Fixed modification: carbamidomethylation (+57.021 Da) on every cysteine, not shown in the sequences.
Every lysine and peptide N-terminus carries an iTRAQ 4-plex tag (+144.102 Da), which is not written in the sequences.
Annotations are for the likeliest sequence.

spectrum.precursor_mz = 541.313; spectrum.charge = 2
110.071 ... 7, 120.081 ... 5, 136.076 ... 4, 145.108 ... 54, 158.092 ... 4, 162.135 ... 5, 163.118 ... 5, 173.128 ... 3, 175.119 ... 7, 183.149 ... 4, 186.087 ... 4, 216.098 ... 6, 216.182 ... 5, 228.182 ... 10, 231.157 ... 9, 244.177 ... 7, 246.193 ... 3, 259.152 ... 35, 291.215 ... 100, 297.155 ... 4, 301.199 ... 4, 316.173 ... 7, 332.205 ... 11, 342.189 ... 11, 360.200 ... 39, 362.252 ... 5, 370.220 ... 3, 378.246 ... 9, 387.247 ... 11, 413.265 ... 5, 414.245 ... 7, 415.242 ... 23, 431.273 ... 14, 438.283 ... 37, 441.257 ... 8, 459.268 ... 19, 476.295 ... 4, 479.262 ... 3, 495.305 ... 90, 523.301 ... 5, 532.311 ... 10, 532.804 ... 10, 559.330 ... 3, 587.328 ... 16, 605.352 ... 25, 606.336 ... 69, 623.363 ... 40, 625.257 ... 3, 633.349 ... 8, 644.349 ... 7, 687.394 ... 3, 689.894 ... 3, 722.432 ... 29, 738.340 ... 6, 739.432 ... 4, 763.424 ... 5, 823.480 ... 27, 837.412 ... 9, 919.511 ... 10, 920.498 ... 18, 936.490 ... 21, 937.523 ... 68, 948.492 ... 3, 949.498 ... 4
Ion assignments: 291.215 [y1], 438.283 [y2], 495.305 [y3], 623.363 [y4], 722.432 [y5], 823.480 [y6], 259.152 [b1], 360.200 [b2], 459.268 [b3], 587.328 [b4], 644.349 [b5], 605.352 [y4-H2O], 606.336 [y4-NH3], 342.189 [b2-H2O], 441.257 [b3-H2O], 231.157 [a1], 332.205 [a2], 431.273 [a3], 559.330 [a4], 532.311 [p-H2O(2+)], 532.804 [p-NH3(2+)], 158.092 [int QG-CO], 186.087 [int QG], 120.081 [immonium F], 145.108 [intact tag]
Top hit: NTVQGFK (99%)
Monoisotopic mass: 1080.6171 Da
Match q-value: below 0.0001
Protein: Heat shock 70 kDa protein 4 (Hspa4, Q61316)
Position in protein: 62-68
Organism: Mus musculus
Observed mass: 1080.611 Da
Residues the ladder does not order: none

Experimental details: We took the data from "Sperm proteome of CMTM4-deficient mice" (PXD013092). Source organism: Mus musculus. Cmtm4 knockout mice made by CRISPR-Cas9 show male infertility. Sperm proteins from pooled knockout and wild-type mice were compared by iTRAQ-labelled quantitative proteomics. The sample: material: sperm; itraq mix: Cmtm4 knockout and wild type. Enzyme used for proteolysis: trypsin. The data come from Q Exactive.